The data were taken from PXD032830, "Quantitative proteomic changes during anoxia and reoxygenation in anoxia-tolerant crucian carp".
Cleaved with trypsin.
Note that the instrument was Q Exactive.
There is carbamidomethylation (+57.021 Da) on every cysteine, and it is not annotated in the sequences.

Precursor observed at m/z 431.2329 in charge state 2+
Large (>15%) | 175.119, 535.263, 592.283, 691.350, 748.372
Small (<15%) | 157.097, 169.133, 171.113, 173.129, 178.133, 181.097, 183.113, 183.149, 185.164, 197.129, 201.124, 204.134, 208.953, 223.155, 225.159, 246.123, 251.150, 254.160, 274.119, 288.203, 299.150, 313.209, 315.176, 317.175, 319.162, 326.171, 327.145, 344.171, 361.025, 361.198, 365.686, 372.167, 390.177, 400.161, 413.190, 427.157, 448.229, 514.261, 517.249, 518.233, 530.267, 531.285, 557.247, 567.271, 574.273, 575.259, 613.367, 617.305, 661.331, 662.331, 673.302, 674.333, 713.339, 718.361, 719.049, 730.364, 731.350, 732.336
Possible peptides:
* LGVGSSWR	very strong, 99%
Formula: C38H60N12O11
Theoretical neutral mass: 860.4505 Da
Precursor neutral mass: 860.451 Da
Order not fixed by the main ion series: none
Peak assignments: 157.10 -> int GV; 171.11 -> b2; 175.12 -> y1; 246.12 -> int SW-28; 274.12 -> int SW; 344.17 -> y2-17; 361.20 -> y2; 365.69 -> y7-18^2+; 448.23 -> y3; 517.25 -> y4-18; 518.23 -> y4-17; 535.26 -> y4; 574.27 -> y5-18; 575.26 -> y5-17; 592.28 -> y5; 691.35 -> y6; 730.36 -> y7-18; 731.35 -> y7-17; 748.37 -> y7